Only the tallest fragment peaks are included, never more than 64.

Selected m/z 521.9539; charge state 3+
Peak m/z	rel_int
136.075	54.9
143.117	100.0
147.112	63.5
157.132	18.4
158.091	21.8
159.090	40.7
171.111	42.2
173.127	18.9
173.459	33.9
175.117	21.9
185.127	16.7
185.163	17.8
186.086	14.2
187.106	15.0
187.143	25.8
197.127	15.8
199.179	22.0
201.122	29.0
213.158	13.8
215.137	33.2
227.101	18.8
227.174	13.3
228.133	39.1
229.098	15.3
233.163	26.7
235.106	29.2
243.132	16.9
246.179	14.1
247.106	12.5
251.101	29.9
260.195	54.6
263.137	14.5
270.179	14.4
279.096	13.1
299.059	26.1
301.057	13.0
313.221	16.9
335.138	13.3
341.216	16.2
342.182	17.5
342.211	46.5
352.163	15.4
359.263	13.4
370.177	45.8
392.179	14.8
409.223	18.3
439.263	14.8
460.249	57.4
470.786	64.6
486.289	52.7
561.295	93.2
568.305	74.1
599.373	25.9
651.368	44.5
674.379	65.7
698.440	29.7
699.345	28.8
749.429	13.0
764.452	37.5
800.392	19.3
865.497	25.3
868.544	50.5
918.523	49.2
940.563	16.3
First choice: KGGVPEMTLEYVLK [firm]
Modified residues: none; Formula: C71H118N16O21S; Theoretical neutral mass: 1562.8378 Da; Precursor error: +1.3 ppm; Matched intensity: 25%; Bond coverage: 9 of 13; Neutral mass: 1562.840 Da
Annotated peaks: {"b(6)": 568.305, "y(1)": 147.112, "immonium Y": 136.075, "y(2)": 260.195, "b(4)": 342.211, "y(5)": 651.368, "y(6)": 764.452, "b(7)": 699.345, "y(7)": 865.497, "b(8)": 800.392, "int(EYV)": 392.179, "b(5)": 439.263, "y(3)": 359.263}

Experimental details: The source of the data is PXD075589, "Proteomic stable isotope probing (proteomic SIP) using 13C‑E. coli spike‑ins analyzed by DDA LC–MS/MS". Benchmarking of proteomic stable isotope probing: peptides from E. coli grown with defined 13C enrichment (2%, 5%, 50%) were spiked into mouse fecal microbiome peptides at 10:1 or 100:1 ratios, in triplicate. The aim was to assess detection and atom% quantification of labeled peptides in a complex community background. Conditions of this sample: organism: mouse gut microbiome with Escherichia coli spike-in; material: feces peptides spiked with E. coli peptides; treatment: 13C-labeled E. coli peptide spike-in; dose: 50 atom% 13C. Enzymatic digestion was performed using trypsin. Acquired on Orbitrap Fusion with HCD.